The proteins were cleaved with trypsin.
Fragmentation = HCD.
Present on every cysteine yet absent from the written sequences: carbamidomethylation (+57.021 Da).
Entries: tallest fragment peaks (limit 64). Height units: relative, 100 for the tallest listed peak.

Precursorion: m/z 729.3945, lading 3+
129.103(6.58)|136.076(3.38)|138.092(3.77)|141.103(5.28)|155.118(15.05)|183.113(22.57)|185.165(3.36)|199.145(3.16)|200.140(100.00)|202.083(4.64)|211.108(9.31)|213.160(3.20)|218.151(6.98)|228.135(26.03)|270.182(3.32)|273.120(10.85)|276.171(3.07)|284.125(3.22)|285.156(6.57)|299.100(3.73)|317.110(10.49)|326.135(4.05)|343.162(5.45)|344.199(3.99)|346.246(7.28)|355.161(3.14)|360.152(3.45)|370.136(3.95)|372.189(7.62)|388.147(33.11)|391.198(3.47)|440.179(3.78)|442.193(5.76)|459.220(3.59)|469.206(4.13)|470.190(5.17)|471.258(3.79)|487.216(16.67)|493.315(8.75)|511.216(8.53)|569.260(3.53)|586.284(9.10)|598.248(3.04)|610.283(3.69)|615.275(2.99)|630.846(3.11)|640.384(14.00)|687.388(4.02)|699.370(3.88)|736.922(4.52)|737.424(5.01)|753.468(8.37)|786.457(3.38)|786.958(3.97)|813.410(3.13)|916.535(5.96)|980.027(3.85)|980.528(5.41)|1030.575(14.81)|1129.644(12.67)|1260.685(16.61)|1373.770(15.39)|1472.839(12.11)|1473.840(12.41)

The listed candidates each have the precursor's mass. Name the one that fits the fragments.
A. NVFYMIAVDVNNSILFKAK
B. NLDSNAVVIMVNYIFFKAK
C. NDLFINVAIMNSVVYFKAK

B = NLDSNAVVIMVNYIFFKAK.

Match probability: 99%
Peak annotations:
218.151,y2
346.246,y3
493.315,y4
640.384,y5
753.468,y6
916.535,y7
1030.575,y8
1129.644,y9
1260.685,y10
630.846,y10^2+
1373.770,y11
687.388,y11^2+
1472.839,y12
736.922,y12^2+
786.457,y13^2+
980.027,y17^2+
228.135,b2
343.162,b3
615.275,b6
813.410,b8
129.103,y1-18
211.108,b2-17
326.135,b3-17
598.248,b6-17
200.140,a2
185.165,internal VI-28
199.145,internal VV
202.083,internal SN
213.160,internal VI
270.182,internal AVV
273.120,internal SNA
276.171,internal FK
285.156,internal NAV
299.100,internal DSN-18
317.110,internal DSN
344.199,internal VIM
372.189,internal SNAV
388.147,internal DSNA
391.198,internal NYI
136.076,imm. Y
737.424,y12^2+ iso1
786.958,y13^2+ iso1
980.528,y17^2+ iso1
1473.840,y12 iso1